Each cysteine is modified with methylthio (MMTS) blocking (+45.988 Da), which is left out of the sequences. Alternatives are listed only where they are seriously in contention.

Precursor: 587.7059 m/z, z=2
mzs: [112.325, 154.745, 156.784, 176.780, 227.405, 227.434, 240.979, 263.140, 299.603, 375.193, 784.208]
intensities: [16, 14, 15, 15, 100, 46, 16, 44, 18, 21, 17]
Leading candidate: CELENCQPF
Probability correct: 75%
Also possible: other [25%]
Precursor neutral mass: 1173.397 Da
Identified fragments: 263.140 y2, 784.208 b6

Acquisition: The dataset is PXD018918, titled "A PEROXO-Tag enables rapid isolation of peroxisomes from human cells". Sample species: Homo sapiens. The sample: strain: HEK293T; material: whole-cell lysate; extract: none (whole-cell digest); pool: Control-PEROXO and HA-PEROXO cells combined, high pH fractionated. The sample was digested using trypsin. Which instrument? Q Exactive HF-X.